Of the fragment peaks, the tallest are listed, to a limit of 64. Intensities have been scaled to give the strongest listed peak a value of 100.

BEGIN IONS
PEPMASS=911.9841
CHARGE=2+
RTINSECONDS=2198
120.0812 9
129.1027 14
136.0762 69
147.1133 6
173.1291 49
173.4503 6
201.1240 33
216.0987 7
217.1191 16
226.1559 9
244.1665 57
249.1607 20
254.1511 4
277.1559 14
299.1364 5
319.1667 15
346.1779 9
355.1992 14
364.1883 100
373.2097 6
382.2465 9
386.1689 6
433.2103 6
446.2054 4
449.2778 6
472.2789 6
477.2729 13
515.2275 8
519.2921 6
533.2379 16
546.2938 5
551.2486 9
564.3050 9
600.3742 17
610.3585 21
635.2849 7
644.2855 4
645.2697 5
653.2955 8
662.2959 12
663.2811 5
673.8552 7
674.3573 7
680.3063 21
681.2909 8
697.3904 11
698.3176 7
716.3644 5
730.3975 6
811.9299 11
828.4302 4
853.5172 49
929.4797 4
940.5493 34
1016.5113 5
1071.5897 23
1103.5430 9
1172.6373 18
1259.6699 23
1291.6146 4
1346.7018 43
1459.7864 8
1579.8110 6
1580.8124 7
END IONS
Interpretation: SIYLSSTMSPGVKVEPK
Probability: 0.99
Modifications: none | Monoisotopic mass: 1821.9546 Da | Cleavages seen: 13 of 16
Fragment annotation: 147.1133 = y1, 244.1665 = y2, 373.2097 = y3, 472.2789 = y4, 600.3742 = y5, 853.5172 = y8, 940.5493 = y9, 1071.5897 = y10, 1172.6373 = y11, 1259.6699 = y12, 1346.7018 = y13, 673.8552 = y13^2+, 1459.7864 = y14, 730.3975 = y14^2+, 811.9299 = y15^2+, 201.1240 = b2, 364.1883 = b3, 477.2729 = b4, 564.3050 = b5, 1579.8110 = b15, 129.1027 = y1-H2O, 226.1559 = y2-H2O, 355.1992 = y3-H2O, 346.1779 = b3-H2O, 546.2938 = b5-H2O, 173.1291 = a2, 449.2778 = a4, 249.1607 = IY-CO internal, 254.1511 = PGV internal, 277.1559 = IY internal, 382.2465 = PGVK internal, 610.3585 = PGVKVE internal, 136.0762 = immonium Y, 674.3573 = y13^2+ M+1, 1580.8124 = b15 M+1

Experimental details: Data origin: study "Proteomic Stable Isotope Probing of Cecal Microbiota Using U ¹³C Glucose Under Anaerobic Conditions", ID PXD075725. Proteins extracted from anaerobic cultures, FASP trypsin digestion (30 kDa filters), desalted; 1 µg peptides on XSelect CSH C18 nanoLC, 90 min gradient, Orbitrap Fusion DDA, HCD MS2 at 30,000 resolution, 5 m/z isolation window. Conditions of this sample: organism: mouse cecal microbiota; treatment: 100% U-13C glucose labelling; medium: deoxygenated M9 medium with 0.3 g/L sodium thioglycolate; setting: anaerobic incubation. The protein sample was treated with trypsin for digestion. Acquisition details: instrument Orbitrap Fusion Lumos, fragmentation HCD.